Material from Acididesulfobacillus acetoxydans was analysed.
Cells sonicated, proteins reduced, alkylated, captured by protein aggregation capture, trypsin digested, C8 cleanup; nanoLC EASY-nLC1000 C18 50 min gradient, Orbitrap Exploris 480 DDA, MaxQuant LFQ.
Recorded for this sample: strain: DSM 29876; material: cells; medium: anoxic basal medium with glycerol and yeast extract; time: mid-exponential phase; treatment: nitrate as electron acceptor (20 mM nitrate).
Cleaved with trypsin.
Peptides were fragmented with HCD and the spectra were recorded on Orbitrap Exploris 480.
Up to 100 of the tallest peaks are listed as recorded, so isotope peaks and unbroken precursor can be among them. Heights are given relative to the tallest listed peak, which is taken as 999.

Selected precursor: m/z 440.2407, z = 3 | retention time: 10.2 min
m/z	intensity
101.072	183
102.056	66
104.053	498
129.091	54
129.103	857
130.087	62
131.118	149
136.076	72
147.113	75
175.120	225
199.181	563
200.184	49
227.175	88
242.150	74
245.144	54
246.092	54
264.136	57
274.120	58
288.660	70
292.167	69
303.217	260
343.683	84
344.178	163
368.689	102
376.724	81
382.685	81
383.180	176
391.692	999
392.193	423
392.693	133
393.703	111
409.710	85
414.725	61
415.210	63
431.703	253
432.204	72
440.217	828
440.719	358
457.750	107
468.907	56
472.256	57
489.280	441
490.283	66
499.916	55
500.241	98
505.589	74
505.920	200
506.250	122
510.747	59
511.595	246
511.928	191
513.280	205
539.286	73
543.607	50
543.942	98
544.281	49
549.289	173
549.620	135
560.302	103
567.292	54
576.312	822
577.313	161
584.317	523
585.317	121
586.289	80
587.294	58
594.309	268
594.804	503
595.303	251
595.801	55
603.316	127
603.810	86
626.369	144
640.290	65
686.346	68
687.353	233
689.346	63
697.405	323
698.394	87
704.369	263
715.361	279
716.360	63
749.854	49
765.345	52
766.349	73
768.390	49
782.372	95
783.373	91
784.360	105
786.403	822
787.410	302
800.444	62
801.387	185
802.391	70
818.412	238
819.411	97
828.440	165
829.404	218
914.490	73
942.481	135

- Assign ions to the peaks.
  147.113 [y(1) +K]; 560.302 [y(5)]; 689.346 [y(6) +E]; 786.403 [y(7) +P]; 393.703 [y(7)^2]; 914.490 [y(8) +K]; 457.750 [y(8)^2]; 539.286 [y(9)^2 +Y]; 603.316 [y(10)^2 +Q]; 242.150 [b(2) +IQ]; 129.103 [y(1)-H2O]; 130.087 [y(1)-NH3]; 768.390 [y(7)-H2O]; 594.309 [y(10)-H2O^2]; 594.804 [y(10)-NH3^2]; 101.072 [immonium Q]; 102.056 [immonium E]; 136.076 [immonium Y]; 595.303 [y(10)-NH3^2 M+1]; 595.801 [y(10)-NH3^2 M+2]; 787.410 [y(7) M+1]

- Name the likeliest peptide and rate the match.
  IQYKPEGENLK
ID confidence: near certain, 99%
Runners-up: none close

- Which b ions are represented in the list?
  b2.